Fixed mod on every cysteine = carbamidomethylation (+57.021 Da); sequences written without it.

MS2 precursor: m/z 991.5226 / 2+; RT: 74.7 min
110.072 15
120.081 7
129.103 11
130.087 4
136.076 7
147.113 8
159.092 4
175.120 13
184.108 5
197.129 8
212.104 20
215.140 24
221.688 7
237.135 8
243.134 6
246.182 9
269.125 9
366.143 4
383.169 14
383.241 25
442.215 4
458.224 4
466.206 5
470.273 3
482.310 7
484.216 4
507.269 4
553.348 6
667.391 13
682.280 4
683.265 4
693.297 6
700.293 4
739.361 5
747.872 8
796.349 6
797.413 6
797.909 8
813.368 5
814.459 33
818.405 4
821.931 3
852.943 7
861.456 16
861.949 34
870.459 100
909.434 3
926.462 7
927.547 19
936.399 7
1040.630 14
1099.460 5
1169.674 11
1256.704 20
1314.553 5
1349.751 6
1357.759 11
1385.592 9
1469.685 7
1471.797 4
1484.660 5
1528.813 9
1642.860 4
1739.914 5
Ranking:
* EIPNGNTSELIFNAVHVK (prob. 99%)
Modifications: none
Formula: C88H140N24O28
Intensity explained: 73%
Protein match: Mucosa-associated lymphoid tissue lymphoma translocation protein 1 (MALT1, Q9UDY8)
Protein positions: 166-183
Taxon: Homo sapiens
Observed mass: 1981.031 Da
Order taken from the database: E1-I2
Annotated peaks: {"y1 +K": 147.113, "y2 +V": 246.182, "y3 +H": 383.241, "y4 +V": 482.310, "y5 +A": 553.348, "y6 +N": 667.391, "y7 +F": 814.459, "y8 +I": 927.547, "y9 +L": 1040.630, "y10 +E": 1169.674, "y11 +S": 1256.704, "y12 +T": 1357.759, "y13 +N": 1471.797, "y14 +G": 1528.813, "y15 +N": 1642.860, "y15++": 821.931, "y16 +P": 1739.914, "y16++": 870.459, "b2 +EI": 243.134, "y1-H2O": 129.103, "y1-NH3": 130.087, "y16-H2O++": 861.456, "y16-NH3++": 861.949, "b8-NH3": 796.349, "a2": 215.140, "internal PN-CO": 184.108, "internal PN": 212.104, "internal VH": 237.135, "internal PNG": 269.125, "internal PNGN": 383.169, "internal PNGNT": 484.216, "imm. H": 110.072, "imm. F": 120.081}

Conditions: Sampled organism(s): Homo sapiens. The sample: material: bladder tissue; method: LC-MS/MS, Q Exactive HF. Proteins were cut into peptides with trypsin. MS2 fragmentation method: HCD.